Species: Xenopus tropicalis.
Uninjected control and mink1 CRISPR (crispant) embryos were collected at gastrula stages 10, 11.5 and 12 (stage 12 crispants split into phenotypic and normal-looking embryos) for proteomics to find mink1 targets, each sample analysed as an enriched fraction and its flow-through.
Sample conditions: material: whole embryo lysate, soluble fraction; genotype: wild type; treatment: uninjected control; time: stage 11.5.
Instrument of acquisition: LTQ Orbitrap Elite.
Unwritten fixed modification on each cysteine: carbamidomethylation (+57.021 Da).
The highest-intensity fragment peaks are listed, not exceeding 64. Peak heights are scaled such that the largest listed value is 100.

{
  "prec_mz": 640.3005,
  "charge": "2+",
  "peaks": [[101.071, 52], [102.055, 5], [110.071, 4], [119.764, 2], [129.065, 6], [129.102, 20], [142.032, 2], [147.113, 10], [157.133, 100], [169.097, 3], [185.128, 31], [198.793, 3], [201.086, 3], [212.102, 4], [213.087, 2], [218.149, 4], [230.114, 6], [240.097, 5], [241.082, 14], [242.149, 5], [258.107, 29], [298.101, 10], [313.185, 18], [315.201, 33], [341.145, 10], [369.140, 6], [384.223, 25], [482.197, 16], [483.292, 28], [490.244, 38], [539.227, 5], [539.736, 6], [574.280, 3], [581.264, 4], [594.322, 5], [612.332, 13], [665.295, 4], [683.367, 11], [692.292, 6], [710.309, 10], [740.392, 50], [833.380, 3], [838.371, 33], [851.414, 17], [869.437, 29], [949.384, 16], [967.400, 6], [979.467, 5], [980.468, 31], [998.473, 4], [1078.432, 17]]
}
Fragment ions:
* 157.133 = a2
* 101.071 = immonium Q
* 740.392 = y8-H3PO4
* 315.201 = y3
* 838.371 = y8
* 185.128 = b2
* 258.107 = int. QE
* 869.437 = y9-H3PO4
* 483.292 = y5-H3PO4
* 384.223 = y4-H3PO4
* 129.102 = y1-H2O
* 313.185 = b3
* 1078.432 = y10-NH3
* 482.197 = y4
* 949.384 = y9-H2O
* 612.332 = y6-H3PO4
* 683.367 = y7-H3PO4
* 710.309 = y6
* 147.113 = y1
* 129.065 = int. GA
* 230.114 = int. QE-CO
* 967.400 = y9
* 692.292 = y6-H2O
* 539.736 = y10-H2O++ 13C
* 539.227 = y10-H2O++
* 240.097 = int. QE-H2O
* 242.149 = int. IQ
* 102.055 = immonium E
* 581.264 = y5
* 218.149 = y2
* 201.086 = int. AE
* 169.097 = int. PA
Proposed sequence: AIQEGAEVS[+79.9663]PAK (prob. 99%)
Modified residues: phosphorylation on S9; Molecular formula: C51H87N14O22P; Precursor error: +0.6 ppm; Explained intensity: 78%; Stretches of unproven order: A1-I2, G5-A6